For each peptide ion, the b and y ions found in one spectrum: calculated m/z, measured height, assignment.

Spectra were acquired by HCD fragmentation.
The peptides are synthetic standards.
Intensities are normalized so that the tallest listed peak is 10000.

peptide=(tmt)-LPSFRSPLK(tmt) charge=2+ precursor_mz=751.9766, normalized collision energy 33
343.254 <10000> [b1] 376.276 <1899> [y1] 415.758 <100> [b5²⁺] 440.307 <200> [b2]
459.274 <200> [b6²⁺] 488.811 <300> [y6²⁺] 489.360 <200> [y2] 527.339 <200> [b3]
564.342 <500> [b8²⁺] 580.853 <3101> [y8²⁺] 586.413 <1500> [y3] 673.445 <2000> [y4]
829.546 <200> [y5] 830.509 <800> [b5] 917.541 <300> [b6] 976.614 <100> [y6]
1063.646 <100> [y7] 1127.677 <400> [b8] 1160.699 <7100> [y8]

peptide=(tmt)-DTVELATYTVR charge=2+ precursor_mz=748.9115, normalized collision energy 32
175.119 <9399> [y1] 274.187 <800> [y2] 345.197 <6299> [b1] 375.235 <500> [y3]
446.245 <3601> [b2] 538.298 <700> [y4] 545.313 <3701> [b3] 639.346 <1801> [y5]
674.356 <8901> [b4] 710.383 <2900> [y6] 787.440 <6099> [b5] 823.467 <5801> [y7]
858.477 <8999> [b6] 952.510 <5400> [y8] 959.525 <6499> [b7] 1051.578 <4600> [y9]
1122.588 <1899> [b8] 1152.626 <10000> [y10] 1223.636 <2100> [b9]

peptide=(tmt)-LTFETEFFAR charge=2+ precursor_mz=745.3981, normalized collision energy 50
175.119 <10000> [y1] 246.156 <1600> [y2] 343.254 <6802> [b1] 393.224 <900> [y3]
444.302 <5601> [b2] 540.293 <2100> [y4] 591.370 <3000> [b3] 669.336 <400> [y5]
720.413 <4500> [b4] 770.383 <600> [y6] 821.461 <1400> [b5] 899.426 <200> [y7]
950.503 <1000> [b6] 1147.542 <200> [y9]

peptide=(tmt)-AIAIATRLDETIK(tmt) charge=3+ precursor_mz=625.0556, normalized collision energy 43
301.207 <9199> [b1] 376.276 <10000> [y1] 414.291 <5298> [b2] 463.803 <1700> [b7²⁺]
485.328 <8599> [b3] 489.360 <3000> [y2] 520.345 <300> [b8²⁺] 552.335 <300> [y7²⁺]
577.858 <4399> [b9²⁺] 590.407 <2700> [y3] 598.413 <5000> [b4] 602.859 <200> [y8²⁺]
638.377 <400> [y9²⁺] 642.380 <800> [b10²⁺] 669.450 <3101> [b5] 692.904 <500> [b11²⁺]
694.919 <400> [y10²⁺] 719.450 <2700> [y4] 730.438 <1000> [y11²⁺] 749.446 <200> [b12²⁺]
770.497 <700> [b6] 786.980 <700> [y12²⁺] 834.477 <1500> [y5] 926.598 <200> [b7]
947.561 <900> [y6]

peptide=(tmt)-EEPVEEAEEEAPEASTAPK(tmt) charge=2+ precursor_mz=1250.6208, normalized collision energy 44
359.213 <5698> [b1] 376.276 <2500> [y1] 473.328 <10000> [y2] 488.255 <6499> [b2]
544.366 <1200> [y3] 585.308 <2100> [b3] 645.413 <400> [y4] 684.377 <2300> [b4]
732.445 <600> [y5] 803.482 <500> [y6] 813.419 <2900> [b5] 942.462 <2600> [b6]
1013.499 <1400> [b7] 1029.578 <700> [y8] 1100.615 <200> [y9] 1142.542 <1300> [b8]
1271.584 <1200> [b9] 1400.627 <800> [b10] 1471.664 <400> [b11]

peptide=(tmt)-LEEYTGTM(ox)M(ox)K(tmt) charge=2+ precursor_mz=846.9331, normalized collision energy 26
343.254 <6665> [b1] 376.276 <3333> [y1] 472.297 <10000> [b2] 601.339 <10000> [b3]
764.403 <10000> [b4] 828.416 <3333> [y5] 865.450 <10000> [b5] 1350.612 <3333> [y9]